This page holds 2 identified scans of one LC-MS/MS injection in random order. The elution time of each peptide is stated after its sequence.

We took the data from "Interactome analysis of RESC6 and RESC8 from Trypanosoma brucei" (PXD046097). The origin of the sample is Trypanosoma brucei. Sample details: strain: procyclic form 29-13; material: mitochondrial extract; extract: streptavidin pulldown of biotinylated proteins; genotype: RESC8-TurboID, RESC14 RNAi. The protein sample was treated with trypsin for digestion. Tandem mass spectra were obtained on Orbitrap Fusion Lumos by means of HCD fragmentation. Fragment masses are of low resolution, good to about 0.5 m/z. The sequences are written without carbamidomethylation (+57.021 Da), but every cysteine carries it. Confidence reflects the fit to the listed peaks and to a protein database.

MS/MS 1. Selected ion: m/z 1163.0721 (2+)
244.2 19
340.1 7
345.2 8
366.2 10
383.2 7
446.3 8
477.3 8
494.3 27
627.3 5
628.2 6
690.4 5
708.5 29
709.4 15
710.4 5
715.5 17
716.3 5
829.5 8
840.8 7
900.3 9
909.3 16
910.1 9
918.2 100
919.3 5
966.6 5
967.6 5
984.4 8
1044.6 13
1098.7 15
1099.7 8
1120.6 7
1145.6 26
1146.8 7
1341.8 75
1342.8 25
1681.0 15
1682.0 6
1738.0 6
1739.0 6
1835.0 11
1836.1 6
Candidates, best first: {"TSSTNPGPNQPVTGSANPTATTPK": "firm, 99%"}
Ions assigned:
918.2 → y19²⁺
1341.8 → y14
1145.6 → y12
1342.8 → y14+i
244.2 → y2
715.5 → y7
909.3 → y19-H2O²⁺
1681.0 → y17
1044.6 → y11
1835.0 → y19
829.5 → y8
984.4 → b10
345.2 → y3
446.3 → y4
1146.8 → y12+i
1738.0 → y18
1836.1 → y19+i
1682.0 → y17+i
628.2 → b7-NH3
1739.0 → y18+i
966.6 → b10-H2O
627.3 → b7-H2O
716.3 → y7+i
RT: 28.1 min

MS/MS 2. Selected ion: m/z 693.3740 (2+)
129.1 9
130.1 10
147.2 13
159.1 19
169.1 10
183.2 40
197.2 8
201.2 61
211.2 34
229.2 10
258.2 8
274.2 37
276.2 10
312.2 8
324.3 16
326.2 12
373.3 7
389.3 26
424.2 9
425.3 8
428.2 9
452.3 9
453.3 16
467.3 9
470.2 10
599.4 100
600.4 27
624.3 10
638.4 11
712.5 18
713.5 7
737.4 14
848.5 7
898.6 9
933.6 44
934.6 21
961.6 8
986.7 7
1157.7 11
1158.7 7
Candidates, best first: {"EVDGSWIPILEK": "firm, 99%"}
Ions assigned:
599.4 → y5
201.2 → a2
211.2 → b2-H2O
600.4 → y5+i
389.3 → y3
159.1 → Imm-W
712.5 → y6
147.2 → y1
326.2 → b3-H2O
1157.7 → y10
276.2 → y2
470.2 → b5-H2O
229.2 → b2
130.1 → y1-NH3
898.6 → y7
129.1 → y1-H2O
258.2 → y2-H2O
713.5 → y6+i
373.3 → a4
1158.7 → y10+i
RT: 63.6 min